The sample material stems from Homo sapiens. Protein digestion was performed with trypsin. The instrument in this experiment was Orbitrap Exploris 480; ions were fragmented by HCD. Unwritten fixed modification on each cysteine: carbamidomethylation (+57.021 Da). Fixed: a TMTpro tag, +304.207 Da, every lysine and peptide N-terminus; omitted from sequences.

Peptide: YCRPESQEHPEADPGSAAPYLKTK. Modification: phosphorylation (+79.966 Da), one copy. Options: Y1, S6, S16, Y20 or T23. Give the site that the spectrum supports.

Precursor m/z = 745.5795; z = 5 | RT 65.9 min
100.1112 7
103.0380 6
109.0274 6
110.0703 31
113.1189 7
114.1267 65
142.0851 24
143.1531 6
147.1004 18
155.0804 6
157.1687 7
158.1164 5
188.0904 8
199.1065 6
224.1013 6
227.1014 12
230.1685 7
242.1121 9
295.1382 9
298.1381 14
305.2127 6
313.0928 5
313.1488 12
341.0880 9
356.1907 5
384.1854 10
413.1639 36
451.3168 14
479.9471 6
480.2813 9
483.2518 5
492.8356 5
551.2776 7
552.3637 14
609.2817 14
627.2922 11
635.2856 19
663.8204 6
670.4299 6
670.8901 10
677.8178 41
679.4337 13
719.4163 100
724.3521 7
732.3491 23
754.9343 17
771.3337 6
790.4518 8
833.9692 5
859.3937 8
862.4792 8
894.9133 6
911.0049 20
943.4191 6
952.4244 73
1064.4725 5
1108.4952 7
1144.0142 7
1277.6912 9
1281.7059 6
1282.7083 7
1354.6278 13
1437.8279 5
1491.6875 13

The fragment evidence, y3²⁺ at 492.8356 and y2 at 552.3637, agrees with Y20 but not with T23. There is a fit between y5²⁺ at 670.8901, y6²⁺ at 719.4163 and y7²⁺ at 754.9343 and Y20, and none between y5²⁺ at 670.8901, y6²⁺ at 719.4163 and y7²⁺ at 754.9343 and S16. Looking at b8²⁺ at 677.8178, y6²⁺ at 719.4163 and b13²⁺ at 952.4244, the match is with Y20, not with S6. Localized to Y20: YCRPESQEHPEADPGSAAPY(+79.97)LKTK.

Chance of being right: 99%
Ions assigned:
719.42 y6²⁺
952.42 b13²⁺
677.82 b8²⁺
413.16 int(PEAD)
110.07 imm(H)
911.00 y11²⁺
635.29 b13³⁺
754.93 y7²⁺
298.14 int(PEA)
451.32 y1
552.36 y2
1354.63 b8
1491.69 b9
313.15 int(PGSA)
227.10 int(PE)
384.19 int(PGSAA)
670.89 y5²⁺
242.11 int(PGS)
341.09 int(PY(+79.97))
480.28 y6³⁺+i
790.45 y8²⁺
862.48 y10²⁺
859.39 b11²⁺
1108.50 b17²⁺
1144.01 b18²⁺
943.42 b13-H2O²⁺
224.10 int(PGS-H2O)
479.95 y6³⁺
305.21 whole tag
199.11 int(PE-CO)
155.08 int(PG)
894.91 b12²⁺
833.97 y9²⁺
1064.47 b16-NH3²⁺
313.09 int(PY(+79.97)-CO)
1437.83 y6
492.84 y3²⁺